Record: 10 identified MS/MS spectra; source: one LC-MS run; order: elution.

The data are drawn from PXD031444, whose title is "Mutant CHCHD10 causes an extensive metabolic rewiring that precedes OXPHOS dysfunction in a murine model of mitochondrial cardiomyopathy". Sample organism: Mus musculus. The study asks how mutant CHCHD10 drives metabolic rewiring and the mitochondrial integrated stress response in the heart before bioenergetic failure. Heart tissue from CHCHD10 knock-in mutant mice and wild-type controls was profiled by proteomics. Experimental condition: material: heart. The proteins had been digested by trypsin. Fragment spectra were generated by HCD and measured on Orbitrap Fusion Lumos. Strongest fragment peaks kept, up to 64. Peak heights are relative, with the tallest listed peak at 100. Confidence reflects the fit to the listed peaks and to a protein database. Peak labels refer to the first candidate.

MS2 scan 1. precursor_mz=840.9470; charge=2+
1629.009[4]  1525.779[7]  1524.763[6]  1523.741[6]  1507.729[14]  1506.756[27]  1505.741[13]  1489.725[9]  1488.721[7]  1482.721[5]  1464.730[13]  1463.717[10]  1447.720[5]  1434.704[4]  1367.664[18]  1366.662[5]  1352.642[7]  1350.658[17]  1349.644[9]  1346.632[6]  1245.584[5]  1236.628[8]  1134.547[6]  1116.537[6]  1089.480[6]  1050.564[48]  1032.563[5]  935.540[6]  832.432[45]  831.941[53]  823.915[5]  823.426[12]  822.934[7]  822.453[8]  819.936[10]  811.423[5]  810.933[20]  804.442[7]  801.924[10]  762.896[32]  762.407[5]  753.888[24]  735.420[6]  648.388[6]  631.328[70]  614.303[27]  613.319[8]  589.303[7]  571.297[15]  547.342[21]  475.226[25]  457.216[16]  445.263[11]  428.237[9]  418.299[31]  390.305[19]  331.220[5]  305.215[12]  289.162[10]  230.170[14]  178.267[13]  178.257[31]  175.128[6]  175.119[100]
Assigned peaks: y(1) at 175.119 | y(2) at 331.220 | y(3) at 445.263 | y(5) at 631.328 | y(10) at 1134.547 | b(1) at 418.299 | b(2) at 547.342 | b(3) at 648.388 | b(4) at 735.420 | b(5) at 822.453 | b(6) at 935.540 | b(7) at 1050.564 | b(9) at 1236.628 | b(10) at 1350.658 | b(11)(2+) at 753.888 | y(3)-NH3 at 428.237 | y(5)-H2O at 613.319 | y(5)-NH3 at 614.303 | y(10)-H2O at 1116.537 | y(11)-H2O at 1245.584 | b(5)-H2O at 804.442 | a(1) at 390.305 | parent-H2O(2+) at 831.941 | parent-NH3(2+) at 832.432 | internal GENR at 457.216 | cleaved tag at 305.215
Suggested sequence: [TMTpro]-IETSSLDGENRR
Probability: 99%
Competing matches: -

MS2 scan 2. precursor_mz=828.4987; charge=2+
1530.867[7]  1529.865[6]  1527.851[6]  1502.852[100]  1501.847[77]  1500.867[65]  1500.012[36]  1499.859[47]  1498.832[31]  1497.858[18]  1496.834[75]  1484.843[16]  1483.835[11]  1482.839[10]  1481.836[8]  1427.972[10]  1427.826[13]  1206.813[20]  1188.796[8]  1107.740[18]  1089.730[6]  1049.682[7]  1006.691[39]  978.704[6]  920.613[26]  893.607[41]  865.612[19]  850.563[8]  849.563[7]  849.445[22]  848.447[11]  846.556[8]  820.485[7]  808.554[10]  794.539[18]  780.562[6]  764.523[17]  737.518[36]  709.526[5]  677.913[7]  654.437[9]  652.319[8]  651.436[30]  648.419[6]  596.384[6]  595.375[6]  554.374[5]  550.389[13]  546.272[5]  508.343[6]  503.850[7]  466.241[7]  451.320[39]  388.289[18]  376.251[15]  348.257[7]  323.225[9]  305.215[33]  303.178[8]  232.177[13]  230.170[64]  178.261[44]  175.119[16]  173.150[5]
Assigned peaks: y(1) at 175.119 | y(3) at 303.178 | y(4) at 466.241 | y(5) at 652.319 | y(7) at 848.447 | b(1) at 376.251 | b(2) at 808.554 | a(1) at 348.257 | a(2) at 780.562 | cleaved tag at 305.215
Suggested sequence: [TMTpro]-AK[TMTpro]PVWYAGR
Probability: 90%
Competing matches: -
Likely also present: [TMTpro]-K[TMTpro]GVITVK[TMTpro] [z=2] - y(1) at 451.320 | y(2) at 550.389 | y(3) at 651.436 | y(4) at 764.523 | b(2) at 794.539 | b(3) at 893.607 | y(6) at 920.613 | b(4) at 1006.691 | b(5) at 1107.740 | b(6) at 1206.813

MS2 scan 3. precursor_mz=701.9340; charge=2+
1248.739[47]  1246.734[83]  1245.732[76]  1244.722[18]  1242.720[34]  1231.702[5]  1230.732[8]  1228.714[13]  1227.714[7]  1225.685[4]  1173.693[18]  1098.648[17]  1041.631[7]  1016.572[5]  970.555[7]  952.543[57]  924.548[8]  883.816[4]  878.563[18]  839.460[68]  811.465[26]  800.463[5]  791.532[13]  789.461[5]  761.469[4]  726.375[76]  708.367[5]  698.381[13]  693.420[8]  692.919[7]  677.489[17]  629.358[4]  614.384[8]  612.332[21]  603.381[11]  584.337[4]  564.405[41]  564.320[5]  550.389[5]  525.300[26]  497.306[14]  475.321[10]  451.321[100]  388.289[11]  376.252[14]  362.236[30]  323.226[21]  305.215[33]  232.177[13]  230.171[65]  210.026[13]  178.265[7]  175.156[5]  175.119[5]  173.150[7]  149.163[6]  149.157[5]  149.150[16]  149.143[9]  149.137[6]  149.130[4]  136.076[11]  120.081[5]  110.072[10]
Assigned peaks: y(1) at 451.321 | y(2) at 564.405 | y(3) at 677.489 | y(4) at 791.532 | y(5) at 878.563 | y(6) at 1041.631 | b(1) at 362.236 | b(2) at 525.300 | b(3) at 612.332 | b(4) at 726.375 | b(5) at 839.460 | b(6) at 952.543 | b(4)-H2O at 708.367 | a(2) at 497.306 | a(3) at 584.337 | a(4) at 698.381 | a(5) at 811.465 | a(6) at 924.548 | parent-NH3(2+) at 693.420 | immonium Y at 136.076 | cleaved tag at 305.215
Suggested sequence: [TMTpro]-GYSNLLK[TMTpro]
Probability: 99%
Competing matches: -

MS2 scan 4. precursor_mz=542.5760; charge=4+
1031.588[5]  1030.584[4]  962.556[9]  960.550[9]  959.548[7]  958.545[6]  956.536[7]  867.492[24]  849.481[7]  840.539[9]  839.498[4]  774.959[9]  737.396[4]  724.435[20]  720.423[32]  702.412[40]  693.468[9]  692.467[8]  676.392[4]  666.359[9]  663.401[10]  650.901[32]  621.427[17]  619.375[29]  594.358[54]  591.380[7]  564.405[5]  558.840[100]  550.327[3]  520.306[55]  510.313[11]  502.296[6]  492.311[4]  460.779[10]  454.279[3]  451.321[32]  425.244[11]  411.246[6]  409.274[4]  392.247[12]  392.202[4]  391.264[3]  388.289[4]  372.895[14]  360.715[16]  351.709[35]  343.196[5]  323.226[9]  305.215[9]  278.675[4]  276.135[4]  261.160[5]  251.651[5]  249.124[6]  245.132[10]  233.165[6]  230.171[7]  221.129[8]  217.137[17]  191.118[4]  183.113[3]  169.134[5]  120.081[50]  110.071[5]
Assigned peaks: y(1) at 451.321 | y(3) at 663.401 | y(5)(2+) at 460.779 | y(6)(2+) at 510.313 | y(7)(2+) at 558.840 | y(7)(3+) at 372.895 | y(8)(2+) at 594.358 | y(9)(2+) at 650.901 | y(10)(2+) at 724.435 | y(11)(2+) at 774.959 | b(1) at 392.247 | b(2) at 520.306 | b(3) at 619.375 | b(4) at 720.423 | b(5) at 867.492 | y(7)-NH3(2+) at 550.327 | b(2)-H2O at 502.296 | b(4)-H2O at 702.412 | b(5)-H2O at 849.481 | a(2) at 492.311 | a(3) at 591.380 | a(5) at 839.498 | internal TF-CO at 221.129 | internal FL-CO at 233.165 | internal TF at 249.124 | internal FL at 261.160 | internal PVTR at 454.279 | internal PVTRPD at 666.359 | immonium F at 120.081 | cleaved tag at 305.215
Suggested sequence: [TMTpro]-SQVTFLAPVTRPDK[TMTpro]
Probability: 99%
Competing matches: -

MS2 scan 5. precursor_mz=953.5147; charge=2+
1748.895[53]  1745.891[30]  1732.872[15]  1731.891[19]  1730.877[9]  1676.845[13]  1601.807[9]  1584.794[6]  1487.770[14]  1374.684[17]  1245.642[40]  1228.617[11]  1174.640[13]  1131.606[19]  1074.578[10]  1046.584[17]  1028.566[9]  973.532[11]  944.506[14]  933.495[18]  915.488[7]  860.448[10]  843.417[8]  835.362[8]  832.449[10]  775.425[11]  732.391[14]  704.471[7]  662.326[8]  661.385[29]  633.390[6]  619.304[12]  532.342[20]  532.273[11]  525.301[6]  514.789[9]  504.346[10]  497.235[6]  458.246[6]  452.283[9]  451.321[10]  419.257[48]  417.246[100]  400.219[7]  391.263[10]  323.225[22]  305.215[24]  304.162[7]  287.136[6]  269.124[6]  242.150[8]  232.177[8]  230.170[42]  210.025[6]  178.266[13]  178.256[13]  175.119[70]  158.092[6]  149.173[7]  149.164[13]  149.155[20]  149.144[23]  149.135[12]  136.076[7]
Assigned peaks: y(1) at 175.119 | y(2) at 304.162 | y(3) at 417.246 | y(4) at 532.273 | y(5) at 619.304 | y(6) at 732.391 | y(7) at 860.448 | y(8) at 973.532 | y(9) at 1074.578 | y(10) at 1131.606 | y(11) at 1245.642 | y(12) at 1374.684 | y(13) at 1487.770 | b(1) at 419.257 | b(2) at 532.342 | b(3) at 661.385 | b(4) at 775.425 | b(5) at 832.449 | b(6) at 933.495 | b(7) at 1046.584 | b(8) at 1174.640 | y(1)-NH3 at 158.092 | y(2)-NH3 at 287.136 | y(3)-NH3 at 400.219 | y(7)-NH3 at 843.417 | y(11)-NH3 at 1228.617 | b(6)-H2O at 915.488 | b(7)-H2O at 1028.566 | a(1) at 391.263 | a(2) at 504.346 | a(3) at 633.390 | parent-H2O(2+) at 944.506 | internal LQ at 242.150 | cleaved tag at 305.215
Suggested sequence: [TMTpro]-NLENGTLQLSDLER
Probability: 99%
Competing matches: -

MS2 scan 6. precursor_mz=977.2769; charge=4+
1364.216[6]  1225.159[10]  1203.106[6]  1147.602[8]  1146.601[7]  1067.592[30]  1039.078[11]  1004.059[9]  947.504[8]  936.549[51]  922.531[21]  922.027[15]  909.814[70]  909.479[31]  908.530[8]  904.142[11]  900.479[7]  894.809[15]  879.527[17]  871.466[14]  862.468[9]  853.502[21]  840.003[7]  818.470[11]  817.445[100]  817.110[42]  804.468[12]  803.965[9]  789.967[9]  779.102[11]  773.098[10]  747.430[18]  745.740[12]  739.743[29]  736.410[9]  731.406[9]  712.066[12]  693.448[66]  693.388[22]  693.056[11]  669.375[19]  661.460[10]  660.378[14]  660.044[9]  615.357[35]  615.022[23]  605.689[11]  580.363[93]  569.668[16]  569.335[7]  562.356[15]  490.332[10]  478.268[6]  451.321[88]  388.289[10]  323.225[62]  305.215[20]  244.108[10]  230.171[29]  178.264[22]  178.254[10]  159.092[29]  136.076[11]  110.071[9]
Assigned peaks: y(1) at 451.321 | y(2) at 580.363 | y(3) at 693.448 | y(4) at 879.527 | y(5) at 936.549 | y(6) at 1067.592 | b(8)(2+) at 747.430 | b(9)(2+) at 803.965 | b(10)(2+) at 853.502 | b(10)(3+) at 569.335 | b(11)(2+) at 922.027 | b(11)(3+) at 615.022 | b(12)(3+) at 669.375 | b(13)(2+) at 1039.078 | b(13)(3+) at 693.056 | b(14)(3+) at 712.066 | b(15)(3+) at 745.740 | b(17)(2+) at 1225.159 | b(17)(3+) at 817.110 | b(18)(3+) at 871.466 | b(19)(3+) at 909.479 | y(2)-H2O at 562.356 | internal GW at 244.108 | immonium H at 110.071 | immonium Y at 136.076 | immonium W at 159.092 | cleaved tag at 305.215 | b(11)(3+) iso1 at 615.357 | b(13)(3+) iso1 at 693.388 | b(9)(2+) iso1 at 804.468 | b(17)(3+) iso1 at 817.445 | b(19)(3+) iso1 at 909.814 | b(11)(2+) iso1 at 922.531
Suggested sequence: [TMTpro]-GK[TMTpro]QEAHFSLVHYAGTVDYNIMGWLEK[TMTpro]
Probability: 99%
Competing matches: -

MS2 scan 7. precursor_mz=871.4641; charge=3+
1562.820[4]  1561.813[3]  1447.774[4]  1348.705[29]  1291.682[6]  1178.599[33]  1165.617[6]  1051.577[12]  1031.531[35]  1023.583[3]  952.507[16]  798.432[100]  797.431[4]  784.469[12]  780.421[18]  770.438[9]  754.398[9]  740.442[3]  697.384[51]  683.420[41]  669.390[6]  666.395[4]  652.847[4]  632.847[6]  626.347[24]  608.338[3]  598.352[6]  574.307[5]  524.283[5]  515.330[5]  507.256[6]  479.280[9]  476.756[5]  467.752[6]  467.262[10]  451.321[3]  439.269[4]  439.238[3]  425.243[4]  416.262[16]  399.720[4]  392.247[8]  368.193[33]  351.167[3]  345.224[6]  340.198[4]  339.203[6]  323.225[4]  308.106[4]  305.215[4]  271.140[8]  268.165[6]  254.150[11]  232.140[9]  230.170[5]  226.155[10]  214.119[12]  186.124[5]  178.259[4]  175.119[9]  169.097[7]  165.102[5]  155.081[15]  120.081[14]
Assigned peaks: y(1) at 175.119 | y(2) at 232.140 | y(3) at 345.224 | y(4) at 416.262 | y(5) at 515.330 | y(7) at 683.420 | y(8) at 784.469 | y(10) at 1031.531 | y(11) at 1178.599 | y(12) at 1291.682 | y(13) at 1348.705 | y(14) at 1447.774 | y(15) at 1561.813 | b(1) at 392.247 | b(2) at 479.280 | b(3) at 626.347 | b(4) at 697.384 | b(5) at 798.432 | b(7) at 952.507 | b(8) at 1051.577 | b(9) at 1165.617 | y(7)-NH3 at 666.395 | b(3)-H2O at 608.338 | b(5)-H2O at 780.421 | a(3) at 598.352 | a(4) at 669.390 | a(5) at 770.438 | a(8) at 1023.583 | internal PG at 155.081 | internal PA at 169.097 | internal VN-CO at 186.124 | internal VN at 214.119 | internal PGV at 254.150 | internal PAV at 268.165 | internal GVN at 271.140 | internal FC[Carbamidomethyl] at 308.106 | internal PAVA at 339.203 | internal PGVN at 368.193 | internal PGVNV at 467.262 | internal PGVNVG at 524.283 | immonium F at 120.081 | cleaved tag at 305.215 | y(15) iso1 at 1562.820
Suggested sequence: [TMTpro]-SSFATPGVNVGLFC[Carbamidomethyl]STPAVALGR
Probability: 99%
Competing matches: -

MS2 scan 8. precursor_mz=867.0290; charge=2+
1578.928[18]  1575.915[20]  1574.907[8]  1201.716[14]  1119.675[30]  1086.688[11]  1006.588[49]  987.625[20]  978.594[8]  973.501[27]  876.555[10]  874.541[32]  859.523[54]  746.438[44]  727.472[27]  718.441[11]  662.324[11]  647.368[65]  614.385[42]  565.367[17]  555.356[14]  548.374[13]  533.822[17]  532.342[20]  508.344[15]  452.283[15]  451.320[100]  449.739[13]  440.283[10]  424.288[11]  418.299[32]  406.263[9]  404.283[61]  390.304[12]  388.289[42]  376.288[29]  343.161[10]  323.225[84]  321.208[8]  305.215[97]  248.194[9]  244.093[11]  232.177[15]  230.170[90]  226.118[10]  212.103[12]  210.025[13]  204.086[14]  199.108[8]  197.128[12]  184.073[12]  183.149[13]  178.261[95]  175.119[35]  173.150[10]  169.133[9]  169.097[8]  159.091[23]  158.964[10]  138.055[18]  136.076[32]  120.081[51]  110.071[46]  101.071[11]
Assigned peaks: y(1) at 451.320 | y(2) at 614.385 | y(3) at 727.472 | y(4) at 874.541 | y(5) at 987.625 | y(6) at 1086.688 | y(7) at 1201.716 | b(1) at 404.283 | b(2) at 532.342 | b(3) at 647.368 | b(4) at 746.438 | b(5) at 859.523 | b(6) at 1006.588 | b(7) at 1119.675 | a(1) at 376.288 | a(4) at 718.441 | a(6) at 978.594 | internal QDV at 343.161 | immonium Q at 101.071 | immonium F at 120.081 | immonium Y at 136.076 | cleaved tag at 305.215
Suggested sequence: [TMTpro]-VQDVLFLYK[TMTpro]
Probability: 99%
Competing matches: -

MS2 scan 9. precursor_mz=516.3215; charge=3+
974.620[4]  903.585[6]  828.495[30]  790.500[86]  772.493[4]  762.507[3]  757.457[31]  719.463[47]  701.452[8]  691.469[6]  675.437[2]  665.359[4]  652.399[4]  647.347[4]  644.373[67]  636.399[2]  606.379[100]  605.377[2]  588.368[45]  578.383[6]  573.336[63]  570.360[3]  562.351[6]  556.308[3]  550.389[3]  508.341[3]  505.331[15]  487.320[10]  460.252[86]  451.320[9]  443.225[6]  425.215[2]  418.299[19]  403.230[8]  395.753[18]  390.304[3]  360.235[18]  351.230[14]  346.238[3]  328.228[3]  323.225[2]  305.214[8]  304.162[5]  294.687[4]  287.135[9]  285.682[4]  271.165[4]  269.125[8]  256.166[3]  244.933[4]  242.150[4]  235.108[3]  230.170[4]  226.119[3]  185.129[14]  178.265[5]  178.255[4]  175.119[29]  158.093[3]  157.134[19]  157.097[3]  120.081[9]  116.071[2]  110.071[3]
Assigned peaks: y(1) at 175.119 | y(2) at 304.162 | y(3) at 403.230 | y(4) at 460.252 | y(5) at 573.336 | y(6) at 644.373 | y(7) at 757.457 | y(8) at 828.495 | b(1) at 418.299 | b(2) at 505.331 | b(3) at 606.379 | b(4) at 719.463 | b(5) at 790.500 | b(6) at 903.585 | b(7) at 974.620 | y(1)-NH3 at 158.093 | y(2)-NH3 at 287.135 | y(4)-NH3 at 443.225 | y(5)-NH3 at 556.308 | b(2)-H2O at 487.320 | b(3)-H2O at 588.368 | b(4)-H2O at 701.452 | b(5)-H2O at 772.493 | a(1) at 390.304 | a(3) at 578.383 | a(4) at 691.469 | a(5) at 762.507 | internal GV at 157.097 | internal IA-CO at 157.134 | internal IA at 185.129 | internal ALG at 242.150 | internal ALA at 256.166 | cleaved tag at 305.214
Suggested sequence: [TMTpro]-LSTIALALGVER
Probability: 99%
Competing matches: -

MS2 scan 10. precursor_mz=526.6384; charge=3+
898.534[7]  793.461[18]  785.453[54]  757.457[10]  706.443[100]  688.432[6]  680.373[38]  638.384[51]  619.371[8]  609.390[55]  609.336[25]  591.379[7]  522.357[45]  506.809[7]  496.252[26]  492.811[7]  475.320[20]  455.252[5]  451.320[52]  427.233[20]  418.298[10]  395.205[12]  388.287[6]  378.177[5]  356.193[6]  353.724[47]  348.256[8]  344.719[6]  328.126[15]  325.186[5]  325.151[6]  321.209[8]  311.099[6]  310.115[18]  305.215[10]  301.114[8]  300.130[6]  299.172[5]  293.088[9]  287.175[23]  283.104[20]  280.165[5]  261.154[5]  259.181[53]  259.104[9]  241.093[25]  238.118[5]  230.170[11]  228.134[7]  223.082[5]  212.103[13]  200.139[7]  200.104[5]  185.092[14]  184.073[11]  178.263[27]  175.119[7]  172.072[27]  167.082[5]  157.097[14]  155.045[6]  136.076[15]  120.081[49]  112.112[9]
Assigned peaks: y(1) at 175.119 | y(3) at 395.205 | y(4) at 496.252 | y(5) at 609.336 | y(6) at 680.373 | y(7) at 793.461 | b(1) at 418.298 | b(2) at 475.320 | b(3) at 638.384 | b(4) at 785.453 | b(5) at 898.534 | y(3)-NH3 at 378.177 | a(4) at 757.457 | immonium F at 120.081 | immonium Y at 136.076 | cleaved tag at 305.215
Suggested sequence: [TMTpro]-LGYFLALTGYR
Probability: 99%
Competing matches: -